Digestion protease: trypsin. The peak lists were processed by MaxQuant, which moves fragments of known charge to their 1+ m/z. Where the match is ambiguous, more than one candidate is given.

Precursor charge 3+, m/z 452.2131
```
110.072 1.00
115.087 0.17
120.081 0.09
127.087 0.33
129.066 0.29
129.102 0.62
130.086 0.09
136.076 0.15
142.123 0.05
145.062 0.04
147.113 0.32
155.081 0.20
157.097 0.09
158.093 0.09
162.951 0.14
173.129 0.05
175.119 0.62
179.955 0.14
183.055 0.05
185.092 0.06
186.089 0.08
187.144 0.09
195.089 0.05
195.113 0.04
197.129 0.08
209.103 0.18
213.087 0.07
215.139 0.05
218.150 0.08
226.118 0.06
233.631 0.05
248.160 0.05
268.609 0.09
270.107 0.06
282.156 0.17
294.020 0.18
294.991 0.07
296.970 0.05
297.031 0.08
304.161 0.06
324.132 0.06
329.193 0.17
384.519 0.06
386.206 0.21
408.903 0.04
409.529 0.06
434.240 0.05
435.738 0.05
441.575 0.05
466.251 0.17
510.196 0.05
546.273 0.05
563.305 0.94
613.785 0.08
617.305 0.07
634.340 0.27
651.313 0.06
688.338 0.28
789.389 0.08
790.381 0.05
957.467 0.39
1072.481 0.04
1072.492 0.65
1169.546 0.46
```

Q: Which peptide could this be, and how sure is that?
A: GAGPDGEHAPHGPR
Confidence in the match: 99%

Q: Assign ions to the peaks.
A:
m/z 175.119: y1 +R
m/z 329.193: y3 +GP
m/z 466.251: y4 +H
m/z 233.631: y4 2+
m/z 563.305: y5 +P
m/z 282.156: y5 2+
m/z 634.340: y6 +A
m/z 386.206: y7 2+ +H
m/z 957.467: y9 +GE
m/z 1072.492: y10 +D
m/z 1169.546: y11 +P
m/z 613.785: y12 2+ +G
m/z 409.529: y12 3+
m/z 129.066: b2 +GA
m/z 186.089: b3 +G
m/z 546.273: y5-NH3
m/z 158.093: a3
m/z 127.087: int. GP-CO
m/z 155.081: int. GP
m/z 185.092: int. PD-CO
m/z 195.089: int. HG
m/z 209.103: int. HA
m/z 213.087: int. PD
m/z 226.118: int. AGP
m/z 270.107: int. GPD
m/z 324.132: int. GEH
m/z 110.072: imm. H